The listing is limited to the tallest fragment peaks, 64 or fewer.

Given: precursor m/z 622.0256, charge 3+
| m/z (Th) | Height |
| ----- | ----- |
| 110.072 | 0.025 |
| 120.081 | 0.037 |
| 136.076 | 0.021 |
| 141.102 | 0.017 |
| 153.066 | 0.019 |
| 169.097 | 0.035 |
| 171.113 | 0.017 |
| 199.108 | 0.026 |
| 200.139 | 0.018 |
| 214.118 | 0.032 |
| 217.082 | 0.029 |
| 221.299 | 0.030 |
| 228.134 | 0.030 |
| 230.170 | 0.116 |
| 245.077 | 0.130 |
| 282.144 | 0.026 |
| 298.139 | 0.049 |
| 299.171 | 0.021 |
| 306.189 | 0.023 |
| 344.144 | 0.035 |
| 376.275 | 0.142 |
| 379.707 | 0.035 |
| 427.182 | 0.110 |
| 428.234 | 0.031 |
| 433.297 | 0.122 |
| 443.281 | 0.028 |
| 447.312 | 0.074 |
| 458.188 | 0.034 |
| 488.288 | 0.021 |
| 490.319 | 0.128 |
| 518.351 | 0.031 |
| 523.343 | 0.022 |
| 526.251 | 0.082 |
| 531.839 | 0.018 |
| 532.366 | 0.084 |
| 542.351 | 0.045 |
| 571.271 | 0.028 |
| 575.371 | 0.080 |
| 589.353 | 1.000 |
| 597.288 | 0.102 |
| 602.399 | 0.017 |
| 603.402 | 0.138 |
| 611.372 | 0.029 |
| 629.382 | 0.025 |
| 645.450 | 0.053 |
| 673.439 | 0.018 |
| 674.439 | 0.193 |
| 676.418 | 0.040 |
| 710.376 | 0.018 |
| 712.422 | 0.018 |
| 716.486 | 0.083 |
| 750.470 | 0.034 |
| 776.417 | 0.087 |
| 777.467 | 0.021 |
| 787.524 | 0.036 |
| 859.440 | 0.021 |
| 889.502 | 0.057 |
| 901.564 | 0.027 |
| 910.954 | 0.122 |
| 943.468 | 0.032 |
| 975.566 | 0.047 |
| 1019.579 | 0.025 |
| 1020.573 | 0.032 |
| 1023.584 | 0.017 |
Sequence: (tmt)-AAAVSM(ox)IPTTTGAAK(tmt) (99%)
Modified residues: a TMT 6/10/11-plex tag on the N-terminus, oxidation on M6 and a TMT 6/10/11-plex tag on K15 | Theoretical neutral mass: 1863.0541 Da | Precursor mass error: +0.5 ppm | Intensity explained: 21% | Bonds covered: 11 of 14 | Source protein: Glyceraldehyde-3-phosphate dehydrogenase (gap, A0A6P1ZHM0) | Organism: Oceanidesulfovibrio marinus
Interpreted peaks:
ion	m/z
y1	376.28
y2	447.31
y3	518.35
y4	575.37
y5	676.42
y6	777.47
y8	975.57
y8²⁺	488.29
b3	443.28
b4	542.35
b5	629.38
b6	776.42
b7	889.50
b5-H2O	611.37
b6-CH4SO	712.42
cleaved tag	230.17

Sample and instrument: The sample was taken from Oceanidesulfovibrio marinus. Conditions of this sample: run type: fraction series; strain: CS1; material: cells. Cleaved with trypsin. Acquisition details: instrument Q Exactive Plus, fragmentation HCD.